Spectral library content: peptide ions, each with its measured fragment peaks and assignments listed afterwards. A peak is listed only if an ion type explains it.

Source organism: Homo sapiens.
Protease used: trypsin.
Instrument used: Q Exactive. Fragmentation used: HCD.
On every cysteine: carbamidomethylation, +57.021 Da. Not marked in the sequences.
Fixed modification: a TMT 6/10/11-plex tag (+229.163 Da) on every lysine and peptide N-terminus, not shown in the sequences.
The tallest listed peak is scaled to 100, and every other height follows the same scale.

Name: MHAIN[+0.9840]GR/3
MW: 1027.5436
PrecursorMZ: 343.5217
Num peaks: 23
157.134 8 int. AI-CO
158.092 16 y1-NH3
175.119 19 y1
181.109 1 int. HA-CO
185.129 1 int. AI
209.104 2 int. HA
215.114 9 y2-NH3
230.170 65 intact tag
232.140 100 y2
249.638 40 b2^2+
285.157 4 b3^2+
329.157 2 y3-H2O
330.141 17 y3-NH3
333.216 36 a1
347.167 55 y3
361.210 88 b1
443.224 1 y4-NH3
460.251 16 y4
470.274 22 a2
498.269 51 b2
531.288 9 y5
541.312 4 a3
569.306 12 b3
Est. probability: 0.99

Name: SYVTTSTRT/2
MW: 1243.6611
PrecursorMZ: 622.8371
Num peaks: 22
136.076 16 imm Y
230.170 100 intact tag
259.140 17 y2-NH3
289.208 16 a1
317.203 32 b1
452.271 10 a2
464.247 5 y4
480.266 37 b2
551.341 13 a3
563.306 28 b8^2+
565.293 7 y5
579.335 44 b3
613.831 14 parent-H2O^2+
662.372 12 b4-H2O
666.343 15 y6
680.383 32 b4
763.419 12 b5-H2O
765.410 15 y7
781.426 23 b5
850.451 16 b6-H2O
868.464 11 b6
928.478 6 y8
Est. probability: 0.99

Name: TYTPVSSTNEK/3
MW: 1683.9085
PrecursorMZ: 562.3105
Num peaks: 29
136.076 1 imm Y
169.133 6 int. PV-CO
197.129 3 int. PV
216.098 3 int. TN
230.170 42 intact tag
266.149 4 int. PVS-H2O
284.160 3 int. PVS
331.218 11 b1
376.275 37 y1
466.285 4 a2
487.307 8 y2-H2O
494.281 30 b2
505.318 25 y2
567.333 11 a3
577.318 37 b3-H2O
595.329 100 b3
602.334 10 y3-NH3
619.361 26 y3
674.370 3 b4-H2O
703.378 5 y4-NH3
720.410 7 y4
763.453 7 a5
791.450 15 b5
807.440 5 y5
860.471 5 b6-H2O
877.445 3 y6-NH3
878.481 4 b6
894.472 9 y6
947.503 3 b7-H2O
Est. probability: 0.99